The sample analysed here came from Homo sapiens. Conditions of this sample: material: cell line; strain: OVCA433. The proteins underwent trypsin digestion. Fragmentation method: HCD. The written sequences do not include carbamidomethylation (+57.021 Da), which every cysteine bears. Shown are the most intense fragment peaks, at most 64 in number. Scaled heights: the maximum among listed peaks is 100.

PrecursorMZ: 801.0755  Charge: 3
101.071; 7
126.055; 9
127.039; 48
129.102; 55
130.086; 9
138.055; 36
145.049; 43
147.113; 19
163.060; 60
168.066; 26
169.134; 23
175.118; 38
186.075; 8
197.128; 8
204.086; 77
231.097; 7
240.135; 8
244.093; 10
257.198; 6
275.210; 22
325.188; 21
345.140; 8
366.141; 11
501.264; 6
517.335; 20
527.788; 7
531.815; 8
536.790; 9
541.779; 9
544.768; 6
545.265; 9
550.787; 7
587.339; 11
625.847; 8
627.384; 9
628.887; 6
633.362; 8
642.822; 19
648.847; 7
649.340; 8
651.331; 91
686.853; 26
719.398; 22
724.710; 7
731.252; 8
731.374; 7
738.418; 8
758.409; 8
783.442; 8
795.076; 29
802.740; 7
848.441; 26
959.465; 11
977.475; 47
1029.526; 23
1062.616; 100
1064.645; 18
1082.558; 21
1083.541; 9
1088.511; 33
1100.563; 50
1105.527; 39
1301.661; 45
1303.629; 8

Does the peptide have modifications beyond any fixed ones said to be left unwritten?
No, there is none to report.

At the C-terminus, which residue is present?
Lysine, symbol K.

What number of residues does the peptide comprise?
21 residues long.

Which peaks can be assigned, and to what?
[(101.071, "immonium Q"), (129.102, "y1-H2O"), (130.086, "y1-NH3"), (147.113, "y1"), (169.134, "int. PV-CO"), (197.128, "int. PV"), (231.097, "b2"), (244.093, "int. DQ"), (257.198, "y2-H2O"), (275.210, "y2"), (325.188, "int. PVQ"), (345.140, "int. TDQ"), (517.335, "y4"), (541.779, "b10-H2O++"), (544.768, "y9-NH3++"), (550.787, "b10++"), (642.822, "y11-NH3++"), (648.847, "b12++"), (651.331, "y11++"), (686.853, "y12++"), (719.398, "y6"), (795.076, "precursor-H2O+++"), (848.441, "y7"), (959.465, "y8-H2O"), (977.475, "y8"), (1029.526, "b9"), (1082.558, "b10-H2O"), (1083.541, "b10-NH3"), (1088.511, "y9-NH3"), (1100.563, "b10"), (1105.527, "y9"), (1301.661, "y11")]

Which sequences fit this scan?
ETDQKKEAVAPVQEESDLEKK [99%]

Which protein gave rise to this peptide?
Cytoplasmic dynein 1 intermediate chain 2 (DYNC1I2, Q13409), residues 36 to 56.